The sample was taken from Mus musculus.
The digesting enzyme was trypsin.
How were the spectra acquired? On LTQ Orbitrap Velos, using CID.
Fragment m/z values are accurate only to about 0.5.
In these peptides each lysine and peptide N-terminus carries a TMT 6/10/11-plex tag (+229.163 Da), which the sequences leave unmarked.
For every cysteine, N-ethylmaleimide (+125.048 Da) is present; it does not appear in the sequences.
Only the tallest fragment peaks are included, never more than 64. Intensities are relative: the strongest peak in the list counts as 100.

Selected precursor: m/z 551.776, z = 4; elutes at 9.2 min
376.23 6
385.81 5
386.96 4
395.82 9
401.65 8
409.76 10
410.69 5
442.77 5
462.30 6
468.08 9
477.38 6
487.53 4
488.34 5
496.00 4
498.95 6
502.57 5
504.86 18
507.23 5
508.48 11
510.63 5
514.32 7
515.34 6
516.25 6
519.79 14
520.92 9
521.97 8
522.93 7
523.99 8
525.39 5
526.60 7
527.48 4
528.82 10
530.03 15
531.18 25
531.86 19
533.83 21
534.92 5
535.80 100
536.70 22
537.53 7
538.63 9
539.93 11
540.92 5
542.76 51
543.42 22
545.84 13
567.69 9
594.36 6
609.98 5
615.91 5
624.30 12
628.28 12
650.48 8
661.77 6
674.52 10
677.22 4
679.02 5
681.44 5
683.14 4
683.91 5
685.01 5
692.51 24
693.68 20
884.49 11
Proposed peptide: HLNSHMNALHQGM[+15.9949]QANR (confidence 0.99)
Theoretical neutral mass: 2203.0690 Da | Intensity explained: 25% | Bonds covered: 8 of 16 | Source protein: Glucose-6-phosphate 1-dehydrogenase X (G6pdx, Q00612) | Location: 120-136 | Species: Mus musculus | Neutral mass: 2203.075 Da
Fragment annotation:
535.80 y9(2+)
692.51 y6
628.28 y11(2+)
624.30 b9(2+)
409.76 b5(2+)
594.36 b3
488.34 y4
681.44 b4